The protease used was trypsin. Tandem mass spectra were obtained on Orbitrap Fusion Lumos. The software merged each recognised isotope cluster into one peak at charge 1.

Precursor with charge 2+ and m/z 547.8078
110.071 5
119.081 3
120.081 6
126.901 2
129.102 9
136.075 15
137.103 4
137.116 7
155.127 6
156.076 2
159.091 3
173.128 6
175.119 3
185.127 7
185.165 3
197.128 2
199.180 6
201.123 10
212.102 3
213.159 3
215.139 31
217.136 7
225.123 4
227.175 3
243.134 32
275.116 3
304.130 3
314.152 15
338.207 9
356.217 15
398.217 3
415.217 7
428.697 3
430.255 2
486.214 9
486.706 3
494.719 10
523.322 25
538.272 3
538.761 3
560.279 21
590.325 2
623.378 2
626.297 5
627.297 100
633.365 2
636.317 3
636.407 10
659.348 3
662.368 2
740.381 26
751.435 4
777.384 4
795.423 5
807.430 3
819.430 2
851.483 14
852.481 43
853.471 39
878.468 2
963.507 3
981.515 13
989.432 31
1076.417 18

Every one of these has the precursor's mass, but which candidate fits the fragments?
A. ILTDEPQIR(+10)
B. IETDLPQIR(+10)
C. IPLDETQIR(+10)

Answer: B, IETDLPQIR(+10). The b and y ion matches total 4 for A, 7 for B and 2 for C.

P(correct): 99%
Annotated peaks:
y7	852.481
b2	243.134
a2	215.139
y4	523.322
y8	981.515
y5	636.407
y1	185.127
y6	751.435
b2-H2O	225.123
y8-H2O	963.507